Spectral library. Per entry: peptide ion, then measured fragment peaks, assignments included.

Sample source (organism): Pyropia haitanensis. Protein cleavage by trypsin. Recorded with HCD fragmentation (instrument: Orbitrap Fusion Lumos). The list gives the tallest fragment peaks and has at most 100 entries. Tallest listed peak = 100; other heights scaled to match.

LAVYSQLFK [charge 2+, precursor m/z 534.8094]
ion 110.539: 4,
ion 115.524: 4,
ion 120.080: 59 = imm(F),
ion 129.084: 6,
ion 129.102: 76 = y1-18,
ion 130.086: 9 = y1-17,
ion 136.075: 23 = imm(Y),
ion 143.119: 7,
ion 147.112: 18 = y1,
ion 157.104: 8,
ion 157.134: 62 = a2,
ion 175.119: 6,
ion 178.205: 11,
ion 178.242: 27,
ion 185.092: 7,
ion 185.128: 76 = b2,
ion 201.124: 13,
ion 216.098: 9 = int SQ,
ion 233.168: 13,
ion 235.148: 11,
ion 262.143: 8,
ion 270.111: 12,
ion 274.107: 9,
ion 284.200: 8 = b3,
ion 294.180: 16 = y2,
ion 319.163: 12,
ion 329.182: 11 = int SQL,
ion 348.194: 21,
ion 379.165: 14,
ion 393.204: 7,
ion 407.266: 10 = y3,
ion 416.216: 44,
ion 478.227: 8 = int VYSQ,
ion 492.247: 9 = int YSQL,
ion 506.271: 10,
ion 527.249: 9,
ion 541.245: 10,
ion 622.354: 51 = y5,
ion 642.297: 14,
ion 763.371: 10,
ion 785.423: 100 = y6,
ion 805.357: 37,
ion 884.490: 72 = y7,
ion 920.388: 22,
ion 921.364: 10,
ion 955.524: 52 = y8,
ion 1030.366: 11
How sure: firm, 99%